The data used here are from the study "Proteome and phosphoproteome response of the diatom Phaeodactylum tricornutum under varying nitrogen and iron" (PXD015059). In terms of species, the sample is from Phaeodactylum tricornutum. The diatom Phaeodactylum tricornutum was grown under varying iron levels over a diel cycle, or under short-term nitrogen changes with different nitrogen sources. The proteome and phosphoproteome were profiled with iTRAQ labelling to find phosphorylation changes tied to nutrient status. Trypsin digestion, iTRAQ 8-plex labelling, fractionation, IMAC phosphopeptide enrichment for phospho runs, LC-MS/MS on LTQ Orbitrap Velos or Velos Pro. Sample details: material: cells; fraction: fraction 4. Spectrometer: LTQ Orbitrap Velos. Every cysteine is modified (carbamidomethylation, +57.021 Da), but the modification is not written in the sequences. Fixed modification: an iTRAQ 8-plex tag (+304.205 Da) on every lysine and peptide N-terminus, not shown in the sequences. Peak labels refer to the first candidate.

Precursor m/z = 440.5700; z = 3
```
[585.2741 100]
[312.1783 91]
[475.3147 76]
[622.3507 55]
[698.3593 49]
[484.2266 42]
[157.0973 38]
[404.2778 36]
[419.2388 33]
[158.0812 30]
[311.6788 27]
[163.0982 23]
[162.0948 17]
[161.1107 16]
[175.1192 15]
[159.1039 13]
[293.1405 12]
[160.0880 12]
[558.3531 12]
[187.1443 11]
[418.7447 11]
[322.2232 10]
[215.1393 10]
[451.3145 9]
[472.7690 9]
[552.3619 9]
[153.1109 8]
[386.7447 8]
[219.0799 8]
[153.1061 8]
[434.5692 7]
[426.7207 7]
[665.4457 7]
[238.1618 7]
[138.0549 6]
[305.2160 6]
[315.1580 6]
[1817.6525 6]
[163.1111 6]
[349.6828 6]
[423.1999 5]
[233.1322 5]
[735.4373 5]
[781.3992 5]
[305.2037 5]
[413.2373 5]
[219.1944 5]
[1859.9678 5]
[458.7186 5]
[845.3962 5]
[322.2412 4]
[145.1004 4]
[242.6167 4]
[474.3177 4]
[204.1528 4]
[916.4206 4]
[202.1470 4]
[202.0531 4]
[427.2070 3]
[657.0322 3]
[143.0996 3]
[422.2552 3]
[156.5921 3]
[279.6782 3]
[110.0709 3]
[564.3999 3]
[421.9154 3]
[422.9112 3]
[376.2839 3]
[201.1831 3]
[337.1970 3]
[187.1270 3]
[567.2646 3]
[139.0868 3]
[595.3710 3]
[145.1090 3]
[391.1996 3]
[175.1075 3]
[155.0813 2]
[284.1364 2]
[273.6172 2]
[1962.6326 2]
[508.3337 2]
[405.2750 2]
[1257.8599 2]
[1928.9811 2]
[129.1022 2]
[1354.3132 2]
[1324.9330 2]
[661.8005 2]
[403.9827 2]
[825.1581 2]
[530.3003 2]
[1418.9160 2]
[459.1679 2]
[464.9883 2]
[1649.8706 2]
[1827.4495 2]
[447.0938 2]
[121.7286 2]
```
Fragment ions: 175.1192 (y1 +R), 312.1783 (y2 +H), 156.5921 (y2²⁺), 427.2070 (y3 +D), 484.2266 (y4 +G), 242.6167 (y4²⁺), 585.2741 (y5 +T), 293.1405 (y5²⁺), 698.3593 (y6 +I), 349.6828 (y6²⁺), 845.3962 (y7 +M(ox)), 423.1999 (y7²⁺), 916.4206 (y8 +A), 458.7186 (y8²⁺), 404.2778 (b1 +V), 475.3147 (b2 +A), 622.3507 (b3 +M(ox)), 735.4373 (b4 +I), 567.2646 (y5-H2O), 284.1364 (y5-H2O²⁺), 781.3992 (y7-CH4SO), 391.1996 (y7-CH4SO²⁺), 426.7207 (y8-CH4SO²⁺), 558.3531 (b3-CH4SO), 376.2839 (a1), 419.2388 (precursor-CH4SO³⁺), 434.5692 (precursor-H2O³⁺), 187.1443 (int IT-CO), 215.1393 (int IT), 219.0799 (int AM(ox)), 110.0709 (H immonium), 305.2160 (whole tag), 405.2750 (b1 isotope)
Plausible peptides:
1. VAM(ox)ITGDHR [99%]
PTMs: oxidation on M3
Error: -6.7 ppm
Bond coverage: 8 of 8
Observed mass: 1318.688 Da
Order not fixed by the main ion series: none